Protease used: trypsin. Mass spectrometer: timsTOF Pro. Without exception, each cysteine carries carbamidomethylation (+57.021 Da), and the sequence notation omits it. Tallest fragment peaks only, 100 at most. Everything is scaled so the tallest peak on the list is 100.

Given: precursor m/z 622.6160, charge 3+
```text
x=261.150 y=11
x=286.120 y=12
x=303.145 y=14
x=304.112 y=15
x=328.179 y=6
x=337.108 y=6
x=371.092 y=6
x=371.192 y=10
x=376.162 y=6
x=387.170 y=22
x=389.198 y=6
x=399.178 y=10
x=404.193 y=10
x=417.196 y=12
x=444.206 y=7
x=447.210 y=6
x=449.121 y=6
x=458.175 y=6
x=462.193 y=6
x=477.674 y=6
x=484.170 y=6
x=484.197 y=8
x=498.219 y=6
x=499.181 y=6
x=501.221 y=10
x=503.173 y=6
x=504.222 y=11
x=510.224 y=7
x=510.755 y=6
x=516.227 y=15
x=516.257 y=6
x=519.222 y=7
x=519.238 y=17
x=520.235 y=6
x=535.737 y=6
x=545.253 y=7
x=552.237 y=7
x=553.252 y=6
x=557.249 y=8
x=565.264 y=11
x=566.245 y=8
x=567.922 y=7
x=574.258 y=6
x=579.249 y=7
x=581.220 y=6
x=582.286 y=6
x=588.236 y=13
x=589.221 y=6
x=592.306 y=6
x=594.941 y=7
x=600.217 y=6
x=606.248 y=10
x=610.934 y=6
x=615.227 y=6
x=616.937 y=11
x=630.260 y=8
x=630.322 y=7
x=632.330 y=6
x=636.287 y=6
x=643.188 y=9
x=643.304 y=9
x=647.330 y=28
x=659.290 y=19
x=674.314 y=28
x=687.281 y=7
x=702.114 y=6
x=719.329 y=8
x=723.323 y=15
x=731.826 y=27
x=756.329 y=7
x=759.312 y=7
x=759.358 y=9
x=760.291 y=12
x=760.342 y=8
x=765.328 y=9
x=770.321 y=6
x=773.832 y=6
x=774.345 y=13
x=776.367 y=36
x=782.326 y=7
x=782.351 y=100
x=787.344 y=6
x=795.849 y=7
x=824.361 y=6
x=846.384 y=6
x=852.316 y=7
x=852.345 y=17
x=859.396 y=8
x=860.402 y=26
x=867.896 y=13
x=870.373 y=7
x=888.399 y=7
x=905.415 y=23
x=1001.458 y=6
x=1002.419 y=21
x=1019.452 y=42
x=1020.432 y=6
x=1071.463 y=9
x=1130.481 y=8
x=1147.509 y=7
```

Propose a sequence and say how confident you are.
MK(+43.01)TDSLQNEEKEENK
How sure: 0.85
Other contenders: (+43.01)-MKTDSLQNEEKEENK [0.05]
Same sequence; the site is what is uncertain.

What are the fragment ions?
y2	261.15
y4	519.24
y5	647.33
y6	776.37
y7	905.42
y8	1019.45
y8++	510.22
y9	1147.51
y9++	574.26
y12++	731.83
y13++	782.35
y14++	867.90
b2	303.15
b3	404.19
b4	519.22
b5	606.25
b6	719.33
b11++	674.31
y4-H2O	501.22
y7-H2O++	444.21
y8-NH3	1002.42
y9-NH3	1130.48
y12-NH3++	723.32
y13-NH3++	773.83
y14-NH3++	859.40
b2-NH3	286.12
b3-NH3	387.17
b5-H2O	588.24
b5-NH3	589.22
p-NH3+++	616.94
internal-TDS	304.11
internal-TDSL	417.20
internal-EEKE	516.23

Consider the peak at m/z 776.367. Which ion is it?
The peak at m/z 776.367 is assigned to y6, which represents the last 6 residues (EKEENK), charge 1+.